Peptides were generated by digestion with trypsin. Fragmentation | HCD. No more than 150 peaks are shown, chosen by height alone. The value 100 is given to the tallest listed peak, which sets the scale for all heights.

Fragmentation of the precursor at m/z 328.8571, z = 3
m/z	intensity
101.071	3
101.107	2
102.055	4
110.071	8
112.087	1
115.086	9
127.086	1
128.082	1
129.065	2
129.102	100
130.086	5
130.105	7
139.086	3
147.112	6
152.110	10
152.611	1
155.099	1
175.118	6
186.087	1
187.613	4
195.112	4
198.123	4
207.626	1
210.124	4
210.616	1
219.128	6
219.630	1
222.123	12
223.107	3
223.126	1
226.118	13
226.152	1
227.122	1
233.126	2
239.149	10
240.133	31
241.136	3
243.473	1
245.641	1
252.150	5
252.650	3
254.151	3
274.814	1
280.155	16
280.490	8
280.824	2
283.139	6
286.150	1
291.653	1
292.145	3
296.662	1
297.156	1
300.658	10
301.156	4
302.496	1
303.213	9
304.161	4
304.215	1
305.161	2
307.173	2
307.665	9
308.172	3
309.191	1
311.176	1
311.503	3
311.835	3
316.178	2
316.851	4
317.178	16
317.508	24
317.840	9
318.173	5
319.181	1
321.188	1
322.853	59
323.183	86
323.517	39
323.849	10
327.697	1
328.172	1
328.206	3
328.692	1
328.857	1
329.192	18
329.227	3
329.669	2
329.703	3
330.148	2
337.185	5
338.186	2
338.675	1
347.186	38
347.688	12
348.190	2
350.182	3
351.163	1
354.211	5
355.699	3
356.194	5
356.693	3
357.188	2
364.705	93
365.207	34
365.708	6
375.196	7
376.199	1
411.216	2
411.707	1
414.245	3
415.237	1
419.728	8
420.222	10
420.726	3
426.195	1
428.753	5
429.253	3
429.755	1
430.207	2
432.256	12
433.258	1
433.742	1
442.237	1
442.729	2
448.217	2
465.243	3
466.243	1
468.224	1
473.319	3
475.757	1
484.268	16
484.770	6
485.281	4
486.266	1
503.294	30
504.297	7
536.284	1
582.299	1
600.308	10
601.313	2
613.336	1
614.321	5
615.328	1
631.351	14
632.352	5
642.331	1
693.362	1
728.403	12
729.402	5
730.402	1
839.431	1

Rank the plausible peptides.
QKPQAERK
ID confidence: secure

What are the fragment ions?
y1 = 147.112, y2 = 303.213, y2++ = 152.110, y3 = 432.256, y4 = 503.294, y4++ = 252.150, y5 = 631.351, y5++ = 316.178, y6 = 728.403, y6++ = 364.705, y6+++ = 243.473, y7++ = 428.753, b3 = 354.211, b7++ = 419.728, y1-H2O = 129.102, y1-NH3 = 130.086, y3-H2O = 414.245, y3-H2O++ = 207.626, y4-H2O = 485.281, y4-NH3 = 486.266, y5-H2O = 613.336, y5-NH3 = 614.321, y5-H2O++ = 307.173, y5-NH3++ = 307.665, y6-H2O++ = 355.699, y6-NH3++ = 356.194, b2-H2O = 239.149, b2-NH3 = 240.133, b3-NH3 = 337.185, b4-NH3 = 465.243, b4-NH3++ = 233.126, b5-NH3 = 536.284, b7-NH3++ = 411.216, a1 = 101.071, prec-H2O+++ = 322.853, prec-NH3+++ = 323.183, prec+++ = 328.857, int. PQ-CO = 198.123, int. PQ = 226.118, int. KP = 226.152, int. ER = 286.150, int. PQA = 297.156, int. AER = 357.188, int. PQAE = 426.195, int. PQAER = 582.299, K immonium = 101.107, E immonium = 102.055, R-NH3 immonium = 112.087, y1-H2O isotope = 130.105, y2++ isotope = 152.611, int. PQ isotope = 227.122, b2-NH3 isotope = 241.136, y4++ isotope = 252.650, y2 isotope = 304.215, prec-NH3+++ isotope = 323.517, prec-NH3+++ 2nd isotope = 323.849, b3-NH3 isotope = 338.186, y6-NH3++ isotope = 356.693, y6++ isotope = 365.207, y6++ 2nd isotope = 365.708, y7++ isotope = 429.253, y7++ 2nd isotope = 429.755, y3 isotope = 433.258, b4-NH3 isotope = 466.243, y4 isotope = 504.297, y5-NH3 isotope = 615.328, y5 isotope = 632.352, y6 isotope = 729.402, y6 2nd isotope = 730.402